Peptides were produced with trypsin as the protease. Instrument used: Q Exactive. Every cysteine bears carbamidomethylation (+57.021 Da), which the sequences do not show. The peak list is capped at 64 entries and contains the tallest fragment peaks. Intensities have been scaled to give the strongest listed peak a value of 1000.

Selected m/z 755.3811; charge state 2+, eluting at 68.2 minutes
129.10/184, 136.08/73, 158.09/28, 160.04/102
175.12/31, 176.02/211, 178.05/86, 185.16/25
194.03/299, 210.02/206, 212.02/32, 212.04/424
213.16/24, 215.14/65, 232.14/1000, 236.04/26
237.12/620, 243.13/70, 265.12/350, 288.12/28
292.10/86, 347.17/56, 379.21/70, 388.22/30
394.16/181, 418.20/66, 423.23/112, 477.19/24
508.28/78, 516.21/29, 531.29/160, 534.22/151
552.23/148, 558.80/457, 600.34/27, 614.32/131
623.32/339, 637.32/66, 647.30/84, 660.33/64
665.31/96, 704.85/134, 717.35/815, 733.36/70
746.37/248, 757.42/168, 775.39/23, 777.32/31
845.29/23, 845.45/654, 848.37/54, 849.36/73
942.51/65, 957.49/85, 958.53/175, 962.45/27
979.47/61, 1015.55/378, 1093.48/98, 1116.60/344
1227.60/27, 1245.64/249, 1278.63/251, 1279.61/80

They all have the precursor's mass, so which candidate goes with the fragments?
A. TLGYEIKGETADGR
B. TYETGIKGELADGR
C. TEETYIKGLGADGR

B

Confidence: secure, 99%
Marked peaks: y(2) 232.14, y(7) 717.35, y(8) 845.45, a(2) 237.12, y(11)^2 558.80, y(10) 1015.55, b(2) 265.12, y(11) 1116.60, y(12)^2 623.32, b(12) 1278.63, y(12) 1245.64, precursor-18^2 746.37, b(3) 394.16, y(9) 958.53, y(5) 531.29, b(5)-18 534.22, b(5) 552.23, y(13)^2 704.85, y(12)-18^2 614.32, y(8)^2 423.23, b(6) 665.31, b(6)-18 647.30, y(10)^2 508.28, immonium Y 136.08, internal EL 243.13, y(4) 418.20, a(6) 637.32, internal EL-28 215.14, y(6) 660.33, b(9) 979.47, y(3) 347.17, y(1) 175.12, y(1)-17 158.09, internal ETG 288.12, b(9)-17 962.45, b(4)-18 477.19, b(7)-18 775.39